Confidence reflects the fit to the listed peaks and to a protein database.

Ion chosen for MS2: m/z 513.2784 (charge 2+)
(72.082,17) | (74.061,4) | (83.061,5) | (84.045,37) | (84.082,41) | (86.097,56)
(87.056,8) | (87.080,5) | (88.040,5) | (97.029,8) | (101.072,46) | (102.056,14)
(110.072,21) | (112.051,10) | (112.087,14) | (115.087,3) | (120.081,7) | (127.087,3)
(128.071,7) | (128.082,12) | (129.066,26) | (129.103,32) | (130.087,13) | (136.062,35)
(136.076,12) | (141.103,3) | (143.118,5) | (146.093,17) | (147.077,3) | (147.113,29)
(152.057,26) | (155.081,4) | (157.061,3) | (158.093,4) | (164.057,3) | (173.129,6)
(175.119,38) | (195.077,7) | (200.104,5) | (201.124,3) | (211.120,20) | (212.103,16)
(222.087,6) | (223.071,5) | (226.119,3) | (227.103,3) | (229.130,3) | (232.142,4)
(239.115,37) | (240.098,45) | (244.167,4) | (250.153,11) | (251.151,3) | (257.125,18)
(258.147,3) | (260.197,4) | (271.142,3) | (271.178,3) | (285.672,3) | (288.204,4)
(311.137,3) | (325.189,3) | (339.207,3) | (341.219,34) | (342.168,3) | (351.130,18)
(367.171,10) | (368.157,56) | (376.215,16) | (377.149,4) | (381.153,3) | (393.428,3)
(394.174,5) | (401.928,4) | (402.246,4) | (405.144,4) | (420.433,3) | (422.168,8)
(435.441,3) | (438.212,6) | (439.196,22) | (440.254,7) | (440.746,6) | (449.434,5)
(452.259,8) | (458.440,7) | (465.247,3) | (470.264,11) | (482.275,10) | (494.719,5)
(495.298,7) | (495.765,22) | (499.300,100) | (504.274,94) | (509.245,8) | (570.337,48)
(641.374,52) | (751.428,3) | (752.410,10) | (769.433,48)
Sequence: QQQAAPNLR
Assignment confidence: 99%
Formula: C42H72N16O14
Theoretical neutral mass: 1024.5414 Da
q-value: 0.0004
Source protein: Ribosome biogenesis protein BMS1 homolog (BMS1, Q14692)
Species: Homo sapiens
Fragment matches:
m/z 84.05: Q-NH3 immonium
m/z 86.10: L/I immonium
m/z 87.06: N immonium
m/z 101.07: a1
m/z 112.09: R-NH3 immonium
m/z 158.09: y1-NH3
m/z 175.12: y1
m/z 200.10: internal-QA
m/z 212.10: internal-PN
m/z 229.13: a2
m/z 239.12: b2-H2O
m/z 240.10: b2-NH3
m/z 250.15: y4^2+
m/z 257.13: b2
m/z 271.14: internal-QAA
m/z 271.18: y2-NH3
m/z 285.67: y5^2+
m/z 288.20: y2
m/z 325.19: internal-PNL
m/z 367.17: b3-H2O
m/z 368.16: b3-NH3
m/z 402.25: y3
m/z 438.21: b4-H2O
m/z 439.20: b4-NH3
m/z 482.28: y4-NH3
m/z 499.30: y4
m/z 504.27: precursor-H2O^2+
m/z 509.25: b5-H2O
m/z 570.34: y5
m/z 641.37: y6
m/z 752.41: y7-NH3
m/z 769.43: y7

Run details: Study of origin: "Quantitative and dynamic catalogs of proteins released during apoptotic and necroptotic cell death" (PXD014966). Sample organism: Homo sapiens. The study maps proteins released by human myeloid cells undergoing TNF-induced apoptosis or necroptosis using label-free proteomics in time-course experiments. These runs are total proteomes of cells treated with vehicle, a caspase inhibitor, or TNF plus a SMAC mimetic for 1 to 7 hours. Sample details: time: 3 h; method: label-free. The digestion used trypsin. Acquired with HCD fragmentation.